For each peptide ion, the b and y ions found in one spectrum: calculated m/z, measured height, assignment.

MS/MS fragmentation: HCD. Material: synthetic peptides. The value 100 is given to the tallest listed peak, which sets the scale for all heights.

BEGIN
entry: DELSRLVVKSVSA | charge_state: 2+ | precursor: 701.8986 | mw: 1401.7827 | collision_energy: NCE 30
177.087 <31> y2
245.077 <17> b2
276.155 <4> y3
357.693 <2> b6^2
358.161 <4> b3
363.187 <5> y4
407.227 <2> b7^2
456.761 <2> b8^2
491.282 <24> y5
520.809 <5> b9^2
523.322 <1> y10^2
564.325 <73> b10^2
579.864 <12> y11^2
590.351 <12> y6
601.294 <7> b5
613.859 <42> b11^2
644.385 <18> y12^2
657.375 <17> b12^2
714.378 <10> b6
802.503 <1> y8
813.446 <50> b7
912.515 <100> b8
1040.610 <44> b9
1045.636 <4> y10
1127.642 <10> b10
1226.710 <4> b11
END

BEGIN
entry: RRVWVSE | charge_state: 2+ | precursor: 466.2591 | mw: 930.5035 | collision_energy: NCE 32
148.060 <52> y1
235.092 <100> y2
299.682 <33> b4^2
313.210 <6> b2
334.161 <5> y3
349.216 <23> b5^2
392.732 <47> b6^2
412.278 <4> b3
598.357 <6> b4
697.426 <6> b5
775.410 <4> y6
END

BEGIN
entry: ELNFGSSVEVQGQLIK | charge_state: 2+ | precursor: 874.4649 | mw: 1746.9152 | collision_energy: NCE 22
147.113 <26> y1
243.134 <6> b2
260.197 <21> y2
357.177 <38> b3
373.281 <23> y3
501.340 <8> y4
504.245 <29> b4
558.361 <52> y5
561.267 <15> b5
648.299 <14> b6
686.420 <54> y6
696.380 <17> y13^2
735.331 <6> b7
753.402 <56> y14^2
785.488 <37> y7
809.944 <2> y15^2
834.399 <14> b8
914.531 <100> y8
963.442 <16> b9
1013.599 <40> y9
1062.510 <16> b10
1100.631 <55> y10
1187.663 <38> y11
1190.569 <11> b11
1244.684 <89> y12
1247.590 <3> b12
1375.649 <6> b13
1391.753 <23> y13
1488.733 <6> b14
1505.796 <3> y14
1601.817 <6> b15
END

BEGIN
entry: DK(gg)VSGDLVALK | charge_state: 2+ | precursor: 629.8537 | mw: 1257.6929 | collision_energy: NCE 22
147.113 <11> y1
260.197 <7> y2
331.234 <12> y3
358.172 <45> b2
430.302 <3> y4
457.241 <57> b3
543.386 <5> y5
544.273 <11> b4
572.340 <31> y10^2
715.435 <21> y7
802.467 <100> y8
901.535 <90> y9
928.473 <12> b8
999.511 <8> b9
1112.595 <14> b10
END

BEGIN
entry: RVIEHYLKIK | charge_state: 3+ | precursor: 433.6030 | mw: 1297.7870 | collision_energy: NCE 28
147.113 <39> y1
256.177 <3> b2
260.197 <19> y2
318.185 <75> b5^2
332.723 <8> y5^2
369.261 <12> b3
388.292 <11> y3
399.716 <38> b6^2
401.253 <8> y6^2
456.259 <15> b7^2
498.303 <100> b4
501.376 <23> y4
520.306 <27> b8^2
522.316 <3> y8^2
571.850 <4> y9^2
576.848 <29> b9^2
635.362 <53> b5
664.439 <30> y5
798.426 <13> b6
911.510 <22> b7
END

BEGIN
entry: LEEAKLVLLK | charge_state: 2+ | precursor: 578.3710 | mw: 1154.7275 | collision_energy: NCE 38
147.113 <96> y1
243.134 <100> b2
260.197 <54> y2
357.268 <3> y6^2
372.177 <27> b3
373.281 <36> y3
392.786 <5> y7^2
443.214 <16> b4
457.308 <4> y8^2
472.349 <31> y4
521.829 <8> y9^2
571.309 <23> b5
585.433 <29> y5
684.393 <32> b6
713.528 <18> y6
783.461 <28> b7
896.545 <14> b8
913.608 <23> y8
1042.651 <10> y9
END

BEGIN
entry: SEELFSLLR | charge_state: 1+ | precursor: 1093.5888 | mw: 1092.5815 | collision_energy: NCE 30
175.119 <100> y1
217.082 <14> b2
288.203 <11> y2
346.124 <63> b3
401.287 <10> y3
459.209 <52> b4
488.319 <11> y4
606.277 <20> b5
635.388 <8> y5
693.309 <23> b6
748.472 <79> y6
806.393 <12> b7
877.514 <61> y7
919.477 <5> b8
1006.557 <3> y8
END

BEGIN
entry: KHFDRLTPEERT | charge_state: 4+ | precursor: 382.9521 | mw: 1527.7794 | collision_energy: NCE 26
120.066 <4> y1
266.161 <4> b2
266.485 <2> b6^3
276.167 <19> y2
300.168 <12> b7^3
316.156 <21> y5^2
332.519 <6> b8^3
342.682 <3> b5^2
375.533 <1> b9^3
399.224 <6> b6^2
405.209 <98> y3
449.748 <100> b7^2
467.569 <4> y11^3
498.275 <3> b8^2
534.252 <39> y4
558.786 <3> y9^2
562.796 <5> b9^2
631.305 <13> y5
632.320 <7> y10^2
END

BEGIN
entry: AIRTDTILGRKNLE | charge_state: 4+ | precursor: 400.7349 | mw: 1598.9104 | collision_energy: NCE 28
148.060 <17> y1
171.118 <2> b3^2
185.128 <5> b2
261.145 <5> y2
279.156 <5> b5^2
329.680 <3> b6^2
341.230 <3> b3
358.706 <11> y6^2
386.222 <2> b7^2
415.248 <81> y7^2
442.277 <9> b4
471.790 <29> y8^2
472.604 <89> y12^3
503.282 <2> y4
510.298 <100> y13^3
522.314 <22> y9^2
557.304 <21> b5
579.828 <4> y10^2
630.351 <7> y11^2
658.352 <25> b6
670.394 <1> b12^2
716.405 <18> y6
771.436 <3> b7
829.489 <15> y7
END

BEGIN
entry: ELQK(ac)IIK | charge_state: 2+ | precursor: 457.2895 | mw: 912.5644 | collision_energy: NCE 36
147.113 <100> y1
243.134 <4> b2
260.197 <71> y2
371.193 <1> b3
373.281 <28> y3
541.298 <3> b4
543.386 <52> y4
671.445 <32> y5
784.529 <4> y6
END

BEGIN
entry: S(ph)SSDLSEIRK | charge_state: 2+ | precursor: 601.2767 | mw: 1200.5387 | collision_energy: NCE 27
147.113 <11> y1
255.038 <7> b2
303.214 <17> y2
342.070 <2> b3
373.232 <13> y6^2
416.298 <27> y3
430.745 <11> y7^2
457.097 <18> b4
474.261 <45> y8^2
517.777 <44> y9^2
545.341 <25> y4
570.181 <3> b5
632.373 <100> y5
745.457 <57> y6
860.484 <42> y7
947.516 <12> y8
1055.441 <5> b9
END

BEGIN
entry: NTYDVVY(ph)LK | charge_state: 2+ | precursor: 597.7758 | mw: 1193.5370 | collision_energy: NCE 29
147.113 <14> y1
216.098 <47> b2
260.197 <8> y2
379.161 <8> b3
494.188 <7> b4
503.227 <46> y3
602.295 <62> y4
701.363 <48> y5
816.390 <100> y6
979.454 <94> y7
1080.501 <4> y8
END

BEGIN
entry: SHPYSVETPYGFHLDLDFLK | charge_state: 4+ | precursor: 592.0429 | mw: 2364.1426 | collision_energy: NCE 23
147.113 <2> y1
225.098 <13> b2
336.161 <2> b6^2
400.682 <9> b7^2
407.265 <2> y3
451.206 <11> b8^2
485.214 <2> b4
488.922 <46> y12^3
522.605 <14> y13^3
572.246 <13> b5
602.822 <6> y10^2
635.376 <2> y5
671.315 <11> b6
684.353 <10> y11^2
714.358 <3> y18^3
732.880 <100> y12^2
750.403 <3> y6
783.404 <26> y13^2
800.357 <26> b7
847.925 <10> y14^2
863.487 <2> y7
901.405 <7> b8
1000.546 <1> y8
END

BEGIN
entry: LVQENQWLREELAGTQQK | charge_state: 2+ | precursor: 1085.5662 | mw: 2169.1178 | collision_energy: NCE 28
275.171 <42> y2
341.218 <10> b3
403.230 <31> y3
504.278 <16> y4
561.299 <100> y5
632.336 <75> y6
745.420 <46> y7
805.420 <17> b13^2
850.939 <36> y14^2
915.461 <11> y15^2
979.490 <56> y16^2
1003.505 <34> y9
1012.513 <38> b17^2
1272.691 <16> y11
1425.712 <46> b11
1458.770 <13> y12
1538.796 <61> b12
1609.833 <48> b13
1666.855 <12> b14
END